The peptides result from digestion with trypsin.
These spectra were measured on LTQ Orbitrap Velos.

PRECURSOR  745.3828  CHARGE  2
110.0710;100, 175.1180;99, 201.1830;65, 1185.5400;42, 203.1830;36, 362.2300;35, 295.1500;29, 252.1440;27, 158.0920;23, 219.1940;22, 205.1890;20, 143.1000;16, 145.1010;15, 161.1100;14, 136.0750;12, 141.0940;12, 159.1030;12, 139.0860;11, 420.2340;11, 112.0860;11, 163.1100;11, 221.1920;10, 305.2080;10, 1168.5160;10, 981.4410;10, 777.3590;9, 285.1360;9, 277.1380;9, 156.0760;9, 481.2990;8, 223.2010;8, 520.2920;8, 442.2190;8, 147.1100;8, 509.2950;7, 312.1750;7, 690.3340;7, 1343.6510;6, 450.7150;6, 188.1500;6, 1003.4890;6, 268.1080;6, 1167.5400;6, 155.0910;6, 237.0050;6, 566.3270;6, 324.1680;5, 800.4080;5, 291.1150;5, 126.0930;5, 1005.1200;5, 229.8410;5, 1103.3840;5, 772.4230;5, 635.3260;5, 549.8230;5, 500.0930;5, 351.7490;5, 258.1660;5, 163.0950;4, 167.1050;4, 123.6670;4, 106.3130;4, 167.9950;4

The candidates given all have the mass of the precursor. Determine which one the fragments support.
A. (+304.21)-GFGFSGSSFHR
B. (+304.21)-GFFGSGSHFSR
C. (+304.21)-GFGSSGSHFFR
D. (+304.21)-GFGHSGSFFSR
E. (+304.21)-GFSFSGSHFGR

Final answer: A, (+304.21)-GFGFSGSSFHR.

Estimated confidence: very likely
Assigned peaks:
| m/z | ion |
|---|---|
| 175.1180 | y1 |
| 312.1750 | y2 |
| 690.3340 | y6 |
| 777.3590 | y7 |
| 981.4410 | y9 |
| 362.2300 | b1 |
| 509.2950 | b2 |
| 566.3270 | b3 |
| 800.4080 | b5 |
| 158.0920 | y1-17 |
| 295.1500 | y2-17 |
| 442.2190 | y3-17 |
| 481.2990 | a2 |
| 772.4230 | a5 |
| 110.0710 | Imm-H |
| 112.0860 | Imm-R-17 |
| 305.2080 | intact tag |